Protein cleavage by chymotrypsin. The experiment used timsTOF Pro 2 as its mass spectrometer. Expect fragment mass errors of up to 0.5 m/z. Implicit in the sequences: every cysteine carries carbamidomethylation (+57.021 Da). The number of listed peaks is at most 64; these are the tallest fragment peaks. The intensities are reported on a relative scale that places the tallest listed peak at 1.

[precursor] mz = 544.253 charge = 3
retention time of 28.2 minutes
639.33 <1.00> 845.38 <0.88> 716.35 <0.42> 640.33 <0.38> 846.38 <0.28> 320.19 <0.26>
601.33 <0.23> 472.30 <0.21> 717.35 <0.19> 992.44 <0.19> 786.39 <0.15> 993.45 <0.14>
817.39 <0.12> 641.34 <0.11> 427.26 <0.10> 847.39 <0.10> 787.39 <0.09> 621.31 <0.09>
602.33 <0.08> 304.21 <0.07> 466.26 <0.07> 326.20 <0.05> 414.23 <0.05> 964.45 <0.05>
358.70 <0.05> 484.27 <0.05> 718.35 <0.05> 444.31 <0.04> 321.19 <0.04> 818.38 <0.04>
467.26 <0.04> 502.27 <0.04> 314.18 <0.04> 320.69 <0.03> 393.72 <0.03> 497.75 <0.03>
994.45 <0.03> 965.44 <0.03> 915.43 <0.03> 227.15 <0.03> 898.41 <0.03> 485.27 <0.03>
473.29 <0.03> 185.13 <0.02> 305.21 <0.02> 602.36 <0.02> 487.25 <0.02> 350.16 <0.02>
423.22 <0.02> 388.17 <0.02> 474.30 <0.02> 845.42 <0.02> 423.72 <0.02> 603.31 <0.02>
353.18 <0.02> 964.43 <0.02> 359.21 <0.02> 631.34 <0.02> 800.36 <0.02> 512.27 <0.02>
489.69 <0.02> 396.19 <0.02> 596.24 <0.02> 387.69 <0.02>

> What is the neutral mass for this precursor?
1629.737 Da, obtained as 3 × (m/z − 1.00728).

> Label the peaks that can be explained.
227.15 -> y2, 314.18 -> y3, 427.26 -> y4, 639.33 -> y6, 320.19 -> y6 2+, 786.39 -> y7, 393.72 -> y7 2+, 915.43 -> y8, 304.21 -> b2, 472.30 -> b4, 601.33 -> b5, 716.35 -> b6, 358.70 -> b6 2+, 845.38 -> b7, 423.22 -> b7 2+, 992.44 -> b8, 621.31 -> y6-H2O, 444.31 -> a4, 817.39 -> a7, 473.29 -> b4 M+1, 602.33 -> b5 M+1, 640.33 -> y6 M+1, 717.35 -> b6 M+1, 787.39 -> y7 M+1, 993.45 -> b8 M+1

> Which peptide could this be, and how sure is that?
RFPAEDEFPDLSAH
Confidence in the match: 0.99
Next best: -